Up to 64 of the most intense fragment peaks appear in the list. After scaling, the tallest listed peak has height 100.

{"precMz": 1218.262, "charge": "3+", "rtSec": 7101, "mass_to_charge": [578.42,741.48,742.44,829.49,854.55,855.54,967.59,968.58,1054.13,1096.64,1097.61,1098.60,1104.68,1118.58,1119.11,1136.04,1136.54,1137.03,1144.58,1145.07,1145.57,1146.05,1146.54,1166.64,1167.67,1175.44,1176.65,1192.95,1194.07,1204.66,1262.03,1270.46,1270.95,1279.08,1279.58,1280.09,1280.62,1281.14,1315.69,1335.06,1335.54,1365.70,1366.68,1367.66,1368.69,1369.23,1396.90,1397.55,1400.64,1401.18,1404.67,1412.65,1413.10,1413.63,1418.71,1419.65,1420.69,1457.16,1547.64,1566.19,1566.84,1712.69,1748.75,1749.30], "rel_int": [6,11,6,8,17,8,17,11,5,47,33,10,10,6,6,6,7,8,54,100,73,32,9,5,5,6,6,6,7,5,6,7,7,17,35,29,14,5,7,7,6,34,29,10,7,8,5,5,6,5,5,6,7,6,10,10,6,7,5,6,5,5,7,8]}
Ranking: {"(+229.16)-GYQYLLEPGDFRHWNEWGAFQPQMQAVR": "highly likely"}
Formula: C166[13C]4H239N44[15N]O44S
Theoretical neutral mass: 3651.7673 Da
Share of listed intensity explained: 42%
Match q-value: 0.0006
Neutral mass: 3651.764 Da
Order not fixed by the main ion series: G1-Q3, P8-D10, F11-N15, W17-A19, F20-Q21, P22-R28
Ion assignments:
1144.58: y_18^2
1096.64: b_7
1279.58: y_21^2
1365.70: b_10
1097.61: b_7 iso1
1366.68: b_10 iso1
967.59: b_6
854.55: b_5
741.48: b_4
968.58: b_6 iso1
1104.68: y_9
1419.65: y_12 iso1
1418.71: y_12
855.54: b_5 iso1
829.49: y_7
578.42: b_3
1412.65: b_21^2
1176.65: b_8-NH3
742.44: b_4 iso1
1547.64: y_13

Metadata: Species listed for the study: Homo sapiens and Bos taurus. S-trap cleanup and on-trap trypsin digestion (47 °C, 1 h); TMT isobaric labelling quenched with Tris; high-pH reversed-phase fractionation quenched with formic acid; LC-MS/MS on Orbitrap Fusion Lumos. Experimental condition: material: eye lens; extract: tryptic peptides, high-pH reversed-phase fraction; fraction: 4. The protease here was trypsin. Data were collected with CID fragmentation on Orbitrap Fusion Lumos. Low-resolution MS/MS; allow 0.5 m/z on fragment masses.